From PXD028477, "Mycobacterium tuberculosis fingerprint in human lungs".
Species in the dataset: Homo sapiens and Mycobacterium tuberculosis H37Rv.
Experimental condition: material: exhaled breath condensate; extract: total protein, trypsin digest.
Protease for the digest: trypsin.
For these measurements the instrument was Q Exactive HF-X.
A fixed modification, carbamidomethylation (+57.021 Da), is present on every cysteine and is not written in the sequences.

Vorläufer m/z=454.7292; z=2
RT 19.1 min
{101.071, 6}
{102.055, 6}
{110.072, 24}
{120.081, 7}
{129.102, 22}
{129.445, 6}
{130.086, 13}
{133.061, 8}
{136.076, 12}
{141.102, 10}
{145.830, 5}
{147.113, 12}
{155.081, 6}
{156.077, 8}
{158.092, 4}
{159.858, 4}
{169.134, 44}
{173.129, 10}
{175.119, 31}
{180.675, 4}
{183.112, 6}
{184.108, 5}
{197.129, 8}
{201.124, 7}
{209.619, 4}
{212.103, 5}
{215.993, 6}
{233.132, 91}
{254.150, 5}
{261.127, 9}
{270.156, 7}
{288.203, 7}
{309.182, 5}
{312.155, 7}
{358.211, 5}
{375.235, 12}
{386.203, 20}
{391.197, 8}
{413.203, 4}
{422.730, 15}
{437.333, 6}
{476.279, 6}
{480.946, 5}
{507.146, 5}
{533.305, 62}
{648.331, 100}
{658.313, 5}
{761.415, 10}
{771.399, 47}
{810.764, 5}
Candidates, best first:
1. M[Oxidation]IDGTSLR (99%)
Mods: oxidation on M1
Molecular formula: C36H65N11O14S
Theoretical neutral mass: 907.4433 Da
Share of listed intensity explained: 54%
Bond coverage: 7 of 7
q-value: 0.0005
From protein: Serine/threonine-protein kinase PknD (pknD, P9WI79)
Position in protein: 94-101
Species: Mycobacterium tuberculosis
Neutral mass: 907.444 Da
Residues whose order the peaks leave open: none
Fragment annotation:
y6: 648.331
a2: 233.132
y5: 533.305
y1: 175.119
precursor-CH4SO++: 422.730
y3: 375.235
y7: 761.415
int SL-CO: 173.129
b2: 261.127
b2-CH4SO: 197.129
int SL: 201.124
b3-CH4SO: 312.155
y2: 288.203
y4: 476.279
int SL-H2O: 183.112
y3-NH3: 358.211
y1-NH3: 158.092